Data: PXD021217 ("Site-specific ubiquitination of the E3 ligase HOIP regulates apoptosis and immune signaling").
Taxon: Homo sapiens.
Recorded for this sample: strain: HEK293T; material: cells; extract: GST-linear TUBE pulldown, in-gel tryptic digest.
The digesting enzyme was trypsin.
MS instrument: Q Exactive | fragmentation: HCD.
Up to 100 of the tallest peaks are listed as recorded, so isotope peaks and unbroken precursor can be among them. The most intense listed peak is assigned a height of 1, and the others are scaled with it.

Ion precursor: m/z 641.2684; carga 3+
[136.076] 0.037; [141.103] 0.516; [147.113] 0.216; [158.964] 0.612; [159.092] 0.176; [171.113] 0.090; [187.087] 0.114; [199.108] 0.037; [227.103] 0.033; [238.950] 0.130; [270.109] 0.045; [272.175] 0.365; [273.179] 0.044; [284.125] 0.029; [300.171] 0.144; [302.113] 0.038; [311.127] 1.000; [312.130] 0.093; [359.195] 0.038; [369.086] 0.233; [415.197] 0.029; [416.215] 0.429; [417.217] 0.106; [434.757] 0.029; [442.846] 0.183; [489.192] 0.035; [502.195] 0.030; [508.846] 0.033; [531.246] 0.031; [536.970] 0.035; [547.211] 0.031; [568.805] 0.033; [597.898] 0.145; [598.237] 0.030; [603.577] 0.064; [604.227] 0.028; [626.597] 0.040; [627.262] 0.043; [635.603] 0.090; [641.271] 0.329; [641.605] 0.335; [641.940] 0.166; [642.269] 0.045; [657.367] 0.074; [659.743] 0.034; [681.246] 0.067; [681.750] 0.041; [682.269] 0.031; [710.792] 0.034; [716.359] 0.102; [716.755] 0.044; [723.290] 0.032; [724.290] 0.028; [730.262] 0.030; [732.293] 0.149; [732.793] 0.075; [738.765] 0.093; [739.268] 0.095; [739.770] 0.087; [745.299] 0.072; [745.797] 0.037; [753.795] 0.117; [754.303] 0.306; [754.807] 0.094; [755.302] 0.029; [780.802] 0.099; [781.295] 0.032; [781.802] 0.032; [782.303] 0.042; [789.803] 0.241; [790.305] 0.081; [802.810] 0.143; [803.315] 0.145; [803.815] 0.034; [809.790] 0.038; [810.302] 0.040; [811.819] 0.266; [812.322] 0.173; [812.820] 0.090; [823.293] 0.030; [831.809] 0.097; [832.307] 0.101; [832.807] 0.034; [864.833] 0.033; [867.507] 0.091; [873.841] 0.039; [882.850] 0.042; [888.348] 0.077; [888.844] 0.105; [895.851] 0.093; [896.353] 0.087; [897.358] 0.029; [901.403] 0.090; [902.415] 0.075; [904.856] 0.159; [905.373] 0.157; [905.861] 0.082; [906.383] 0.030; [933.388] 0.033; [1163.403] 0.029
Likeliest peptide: LWDSGPEPTPSWDGPDK plus a calcium ion in place of two protons (+37.947 Da), site not determined, probability 0.90
Protein: E3 ubiquitin-protein ligase RNF31 (RNF31, Q96EP0)
Position in protein: 624-640
Fragment assignments:
m/z 147.113: y1 +K
m/z 359.195: y3 +PD
m/z 416.215: y4 +G
m/z 531.246: y5 +D
m/z 901.403: y8 +PSW
m/z 682.269: y12^2
m/z 710.792: y13^2 +G
m/z 754.303: y14^2 +S
m/z 811.819: y15^2 +D
m/z 904.856: y16^2 +W
m/z 603.577: y16^3
m/z 300.171: b2 +LW
m/z 415.197: b3 +D
m/z 823.293: b7
m/z 745.299: y14-H2O^2
m/z 802.810: y15-H2O^2
m/z 895.851: y16-H2O^2
m/z 272.175: a2
m/z 641.271: parent^3
m/z 270.109: internal DGP
m/z 159.092: immonium W
m/z 273.179: a2 isotope
m/z 417.217: y4 isotope
m/z 641.605: parent^3 isotope
m/z 641.940: parent^3 2nd isotope
m/z 642.269: parent^3 3rd isotope
m/z 745.797: y14-H2O^2 isotope
m/z 754.807: y14^2 isotope
m/z 755.302: y14^2 2nd isotope
m/z 803.315: y15-H2O^2 isotope
m/z 803.815: y15-H2O^2 2nd isotope
m/z 812.322: y15^2 isotope
m/z 812.820: y15^2 2nd isotope
m/z 896.353: y16-H2O^2 isotope